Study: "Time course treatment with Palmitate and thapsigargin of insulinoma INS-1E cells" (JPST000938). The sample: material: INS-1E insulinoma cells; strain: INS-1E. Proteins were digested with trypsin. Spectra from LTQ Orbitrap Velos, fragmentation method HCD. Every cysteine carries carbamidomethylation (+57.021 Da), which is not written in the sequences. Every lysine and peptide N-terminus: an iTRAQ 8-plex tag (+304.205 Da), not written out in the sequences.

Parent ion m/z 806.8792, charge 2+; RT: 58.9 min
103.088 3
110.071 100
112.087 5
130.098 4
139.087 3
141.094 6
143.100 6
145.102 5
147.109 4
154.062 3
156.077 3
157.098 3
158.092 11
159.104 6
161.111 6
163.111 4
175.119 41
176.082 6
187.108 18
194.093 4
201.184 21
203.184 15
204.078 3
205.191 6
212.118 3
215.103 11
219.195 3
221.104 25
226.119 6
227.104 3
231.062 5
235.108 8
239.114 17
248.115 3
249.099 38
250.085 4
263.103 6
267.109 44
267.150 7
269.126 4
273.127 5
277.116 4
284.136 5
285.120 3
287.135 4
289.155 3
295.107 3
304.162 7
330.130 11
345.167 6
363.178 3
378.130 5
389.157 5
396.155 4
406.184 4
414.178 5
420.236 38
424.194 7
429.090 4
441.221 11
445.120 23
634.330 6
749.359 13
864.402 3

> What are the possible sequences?
DVDDFFEHER
Confidence: 99%

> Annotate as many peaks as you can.
imm. H: 110.071
imm. R-NH3: 112.087
y1-NH3: 158.092
y1: 175.119
y2-NH3: 287.135
y2: 304.162
internal-VDD: 330.130
internal-DDF: 378.130
internal-EHE: 396.155
internal-FEH: 414.178
b1: 420.236
y3-NH3: 424.194
y3: 441.221
b3: 634.330
b4: 749.359
y6: 864.402